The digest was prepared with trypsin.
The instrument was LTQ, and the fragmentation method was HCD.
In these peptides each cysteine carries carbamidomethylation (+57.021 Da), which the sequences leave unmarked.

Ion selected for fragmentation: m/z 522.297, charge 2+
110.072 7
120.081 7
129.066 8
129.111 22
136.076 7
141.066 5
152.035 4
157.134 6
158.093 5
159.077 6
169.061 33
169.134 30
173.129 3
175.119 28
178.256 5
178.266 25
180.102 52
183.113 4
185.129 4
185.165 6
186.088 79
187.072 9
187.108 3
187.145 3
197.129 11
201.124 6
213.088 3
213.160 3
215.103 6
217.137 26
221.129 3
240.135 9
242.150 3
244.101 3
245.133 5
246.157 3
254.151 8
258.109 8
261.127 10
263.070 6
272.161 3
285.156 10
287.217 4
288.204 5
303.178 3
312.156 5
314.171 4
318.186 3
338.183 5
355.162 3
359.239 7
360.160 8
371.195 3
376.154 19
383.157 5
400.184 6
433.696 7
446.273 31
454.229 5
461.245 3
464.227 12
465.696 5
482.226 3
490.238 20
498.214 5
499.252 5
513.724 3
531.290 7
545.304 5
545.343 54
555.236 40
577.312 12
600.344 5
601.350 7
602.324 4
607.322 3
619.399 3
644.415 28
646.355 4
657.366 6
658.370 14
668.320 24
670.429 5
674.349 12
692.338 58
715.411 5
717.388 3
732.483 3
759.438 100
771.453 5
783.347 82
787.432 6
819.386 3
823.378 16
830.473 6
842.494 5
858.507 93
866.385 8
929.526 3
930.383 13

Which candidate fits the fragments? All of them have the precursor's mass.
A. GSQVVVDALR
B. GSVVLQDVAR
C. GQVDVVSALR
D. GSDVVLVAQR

C. Matches (b and y ions) = 3 for A, 2 for B, 12 for C and 2 for D.

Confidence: confident, 99%
Peak assignments: 175.119 (y1); 288.204 (y2); 359.239 (y3); 446.273 (y4); 545.343 (y5); 644.415 (y6); 759.438 (y7); 858.507 (y8); 186.088 (b2); 285.156 (b3); 400.184 (b4); 499.252 (b5); 169.061 (b2-NH3); 383.157 (b4-NH3); 482.226 (b5-NH3); 158.093 (a2); 254.151 (internal SAL-H2O); 272.161 (internal SAL); 314.171 (internal VDV)